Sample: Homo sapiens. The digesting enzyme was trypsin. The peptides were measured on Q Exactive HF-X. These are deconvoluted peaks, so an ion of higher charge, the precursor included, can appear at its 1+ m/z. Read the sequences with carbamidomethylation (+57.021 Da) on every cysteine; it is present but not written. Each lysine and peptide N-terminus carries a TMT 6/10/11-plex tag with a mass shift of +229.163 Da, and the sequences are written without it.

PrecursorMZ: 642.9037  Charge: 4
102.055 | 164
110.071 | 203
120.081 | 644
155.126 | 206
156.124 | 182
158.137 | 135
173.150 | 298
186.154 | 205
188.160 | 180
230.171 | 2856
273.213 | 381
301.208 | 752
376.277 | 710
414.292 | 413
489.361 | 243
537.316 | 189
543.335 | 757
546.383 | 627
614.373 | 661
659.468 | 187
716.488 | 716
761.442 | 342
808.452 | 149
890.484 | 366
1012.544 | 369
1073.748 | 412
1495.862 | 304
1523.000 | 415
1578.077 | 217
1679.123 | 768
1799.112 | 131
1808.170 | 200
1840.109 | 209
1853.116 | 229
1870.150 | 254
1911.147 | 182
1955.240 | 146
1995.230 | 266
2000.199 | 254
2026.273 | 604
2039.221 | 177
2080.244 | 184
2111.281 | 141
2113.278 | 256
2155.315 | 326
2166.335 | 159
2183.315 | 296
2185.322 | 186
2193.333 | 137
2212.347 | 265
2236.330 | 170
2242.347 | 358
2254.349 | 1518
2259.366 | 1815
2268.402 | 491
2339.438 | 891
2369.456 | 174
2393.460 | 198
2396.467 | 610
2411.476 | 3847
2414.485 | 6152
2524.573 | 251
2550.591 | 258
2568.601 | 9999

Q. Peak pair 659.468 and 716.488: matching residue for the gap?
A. It works out to 57.020, which fits glycine (G) (residue mass 57.021).

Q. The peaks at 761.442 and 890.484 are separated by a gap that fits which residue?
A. A difference of 129.042 is observed; it matches glutamate (E), residue mass 129.043.

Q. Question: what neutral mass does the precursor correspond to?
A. Applying (m/z − 1.00728) × 4 yields 2567.586 Da.

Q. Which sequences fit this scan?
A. ALEAFETFKKGLGLK (firm)

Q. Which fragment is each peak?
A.
| m/z | ion |
|---|---|
| 102.06 | imm(E) |
| 120.08 | imm(F) |
| 230.17 | whole tag |
| 273.21 | a1 |
| 301.21 | b1 |
| 376.28 | y1 |
| 414.29 | b2 |
| 489.36 | y2 |
| 543.34 | b3 |
| 546.38 | y3 |
| 614.37 | b4 |
| 659.47 | y4 |
| 716.49 | y5 |
| 761.44 | b5 |
| 890.48 | b6 |
| 1073.75 | y6 |
| 1495.86 | b9 |
| 1578.08 | y8 |
| 1679.12 | y9 |
| 1808.17 | y10 |
| 1853.12 | b10 |
| 1955.24 | y11 |
| 2026.27 | y12 |
| 2080.24 | b13 |
| 2155.32 | y13 |
| 2193.33 | b14 |
| 2268.40 | y14 |
| 2568.60 | precursor |

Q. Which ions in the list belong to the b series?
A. b1, b2, b3, b4, b5, b6, b9, b10, b13 and b14.

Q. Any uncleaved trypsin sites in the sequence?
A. 2, located after K9 and K10.

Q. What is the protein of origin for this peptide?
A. Sorbitol dehydrogenase (SORD, Q00796), residues 331 to 345.

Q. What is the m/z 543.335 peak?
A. m/z 543.335 is due to b3, that is, the first 3 residues (ALE), charge 1+.